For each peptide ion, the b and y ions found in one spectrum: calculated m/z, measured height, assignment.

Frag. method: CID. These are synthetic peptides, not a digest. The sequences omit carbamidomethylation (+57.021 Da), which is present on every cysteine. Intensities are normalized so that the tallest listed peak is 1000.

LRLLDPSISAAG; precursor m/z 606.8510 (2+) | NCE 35
218.114 (10) [y3] 270.192 (30) [b2]
305.146 (50) [y4] 383.277 (20) [b3]
398.240 (20) [b7 2+] 418.230 (30) [y5]
454.782 (80) [b8 2+] 496.361 (100) [b4]
498.298 (100) [b9 2+] 505.262 (30) [y6]
533.816 (310) [b10 2+] 550.309 (310) [y11 2+]
569.335 (1000) [b11 2+] 611.388 (70) [b5]
708.440 (20) [b6] 717.341 (60) [y8]
795.472 (40) [b7] 830.425 (30) [y9]
908.556 (240) [b8] 943.509 (20) [y10]
995.588 (40) [b9] 1066.625 (80) [b10]

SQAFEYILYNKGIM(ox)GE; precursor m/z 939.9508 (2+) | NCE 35
287.135 (30) [b3] 352.117 (250) [y3]
434.203 (30) [b4] 465.201 (50) [y4]
522.223 (110) [y5] 563.246 (80) [b5]
650.318 (260) [y6] 658.831 (40) [y11 2+]
679.343 (30) [b11 2+] 707.854 (260) [b12 2+]
723.353 (180) [y12 2+] 726.309 (170) [b6]
764.361 (920) [y7] 796.887 (40) [y13 2+]
832.405 (50) [y14 2+] 837.913 (960) [b14 2+]
839.393 (490) [b7] 866.424 (400) [b15 2+]
896.435 (70) [y15 2+] 927.424 (590) [y8]
952.477 (230) [b8] 1040.508 (1000) [y9]
1115.541 (430) [b9] 1153.592 (400) [y10]
1229.584 (170) [b10] 1316.656 (300) [y11]
1357.679 (170) [b11] 1414.700 (60) [b12]
1445.698 (130) [y12] 1527.784 (730) [b13]
1592.766 (50) [y13] 1663.804 (40) [y14]

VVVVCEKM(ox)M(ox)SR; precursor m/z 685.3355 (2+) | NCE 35
298.213 (364) [b3] 397.281 (91) [b4]
409.186 (91) [y3] 487.199 (182) [y7 2+]
536.733 (364) [y8 2+] 554.764 (364) [b9 2+]
556.222 (455) [y4] 557.312 (182) [b5]
586.267 (1000) [y9 2+] 635.801 (273) [y10 2+]
813.359 (364) [y6] 814.449 (273) [b7]
973.390 (636) [y7] 1072.458 (273) [y8]
1171.527 (182) [y9]

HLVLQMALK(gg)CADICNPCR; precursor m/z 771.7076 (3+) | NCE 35
232.155 (10) [b4 2+] 251.150 (220) [b2]
296.184 (40) [b5 2+] 335.150 (30) [y2]
350.219 (120) [b3] 353.642 (30) [y5 2+]
361.705 (60) [b6 2+] 397.223 (70) [b7 2+]
410.184 (30) [y6 2+] 432.202 (390) [y3]
463.303 (90) [b4] 467.697 (20) [y7 2+]
503.216 (70) [y8 2+] 546.245 (290) [y4]
574.834 (100) [b9 2+] 583.231 (180) [y9 2+]
591.361 (170) [b5] 654.849 (220) [b10 2+]
690.368 (170) [b11 2+] 704.300 (500) [y10 2+]
706.276 (770) [y5] 722.402 (280) [b6]
747.881 (380) [b12 2+] 760.842 (350) [y11 2+]
793.439 (350) [b7] 796.361 (110) [y12 2+]
804.423 (160) [b13 2+] 819.360 (450) [y6]
861.881 (120) [y13 2+] 884.439 (200) [b14 2+]
906.523 (700) [b8] 925.910 (160) [y14 2+]
934.387 (430) [y7] 941.460 (270) [b15 2+]
982.452 (400) [y15 2+] 989.987 (100) [b16 2+]
1005.424 (400) [y8] 1031.986 (1000) [y16 2+]
1070.002 (50) [b17 2+] 1088.528 (180) [y17 2+]
1148.661 (90) [b9] 1165.455 (400) [y9]
1308.692 (30) [b10] 1407.593 (50) [y10]
1591.714 (10) [y12]

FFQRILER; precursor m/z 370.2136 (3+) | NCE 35
175.119 (20) [y1] 290.156 (20) [b4 2+]
295.144 (90) [b2] 304.162 (30) [y2]
343.719 (40) [y5 2+] 346.698 (20) [b5 2+]
403.240 (10) [b6 2+] 407.748 (1000) [y6 2+]
417.246 (40) [y3] 481.283 (330) [y7 2+]

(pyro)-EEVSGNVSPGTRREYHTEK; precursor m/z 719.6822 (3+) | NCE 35
241.082 (20) [b2] 257.635 (20) [y4 2+]
276.155 (20) [y2] 340.150 (80) [b3]
377.203 (40) [y3] 427.182 (80) [b4]
481.738 (10) [y7 2+] 484.204 (10) [b5]
514.262 (20) [y4] 598.247 (50) [b6]
638.823 (20) [y10 2+] 676.339 (20) [b13 2+]
677.325 (100) [y5] 687.350 (260) [y11 2+]
697.315 (170) [b7] 730.866 (370) [y12 2+]
740.861 (80) [b14 2+] 780.400 (270) [y13 2+]
784.347 (50) [b8] 806.368 (20) [y6]
822.392 (80) [b15 2+] 837.421 (260) [y14 2+]
865.932 (600) [y15 2+] 890.922 (340) [b16 2+]
909.448 (890) [y16 2+] 941.446 (120) [b17 2+]
958.982 (20) [y17 2+] 1005.967 (1000) [b18 2+]

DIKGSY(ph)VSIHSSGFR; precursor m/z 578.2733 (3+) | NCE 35
175.119 (42) [y1] 229.118 (10) [b2]
345.670 (146) [y6 2+] 357.213 (10) [b3]
379.209 (31) [y3] 402.212 (21) [y7 2+]
414.235 (21) [b4] 445.728 (42) [y8 2+]
466.241 (83) [y4] 495.262 (31) [y9 2+]
501.267 (21) [b5] 522.244 (42) [b9 2+]
553.273 (229) [y5] 590.774 (42) [b10 2+]
616.777 (31) [y10 2+] 634.290 (31) [b11 2+]
660.293 (94) [y11 2+] 677.806 (10) [b12 2+]
688.803 (1000) [y12 2+] 690.332 (135) [y6]
744.296 (42) [b6] 752.851 (125) [y13 2+]
779.851 (21) [b14 2+] 803.416 (31) [y7]
809.393 (21) [y14 2+] 843.365 (10) [b7]
890.448 (31) [y8] 930.397 (21) [b8]
1043.481 (42) [b9]